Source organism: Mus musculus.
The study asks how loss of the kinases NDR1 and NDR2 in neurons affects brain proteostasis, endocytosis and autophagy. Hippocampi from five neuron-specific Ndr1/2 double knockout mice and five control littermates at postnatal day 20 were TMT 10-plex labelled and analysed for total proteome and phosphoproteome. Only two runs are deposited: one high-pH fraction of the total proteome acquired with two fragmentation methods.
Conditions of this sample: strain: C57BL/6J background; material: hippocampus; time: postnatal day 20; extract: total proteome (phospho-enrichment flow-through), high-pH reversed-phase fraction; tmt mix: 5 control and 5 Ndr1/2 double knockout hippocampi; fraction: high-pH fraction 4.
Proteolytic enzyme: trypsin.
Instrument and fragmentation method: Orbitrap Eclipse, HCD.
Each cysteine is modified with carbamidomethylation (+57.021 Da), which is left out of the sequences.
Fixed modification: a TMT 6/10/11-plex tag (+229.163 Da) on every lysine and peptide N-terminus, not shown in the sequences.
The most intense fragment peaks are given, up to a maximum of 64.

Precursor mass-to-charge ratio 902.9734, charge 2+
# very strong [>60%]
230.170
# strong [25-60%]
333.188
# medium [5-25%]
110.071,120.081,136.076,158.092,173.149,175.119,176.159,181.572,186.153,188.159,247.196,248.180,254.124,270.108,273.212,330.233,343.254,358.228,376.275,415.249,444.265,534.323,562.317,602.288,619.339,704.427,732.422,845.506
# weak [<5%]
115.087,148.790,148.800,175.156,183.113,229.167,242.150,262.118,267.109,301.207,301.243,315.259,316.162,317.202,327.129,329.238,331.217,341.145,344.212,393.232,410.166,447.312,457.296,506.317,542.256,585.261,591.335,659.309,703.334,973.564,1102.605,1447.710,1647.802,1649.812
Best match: QGFGLLQETPGDGTR
Estimated confidence: secure
Modified residues: only the fixed ones
Chemical formula: C75[13C]4H126N21[15N]O26
Monoisotopic mass: 1803.9318 Da
Intensity explained: 60%
Cleavages seen: 11 of 14
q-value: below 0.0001
Observed mass: 1803.932 Da
Order taken from the database: P10-D12, G13-T14
Interpreted peaks: y1+ +R 175.119, y3+ +GT 333.188, y6+ +PGD 602.288, y7+ +T 703.334, y14+ 1447.710, b1+ +Q 358.228, b2+ +G 415.249, b3+ +F 562.317, b4+ +G 619.339, b5+ +L 732.422, b6+ +L 845.506, b7+ +Q 973.564, b8+ +E 1102.605, y1-NH3+ 158.092, y3-NH3+ 316.162, y6-NH3+ 585.261, a1+ 330.233, a3+ 534.323, a5+ 704.427, int. GFG 262.118, int. PGD 270.108, int. PGDG 327.129, imm(F) 120.081, cleaved tag 230.170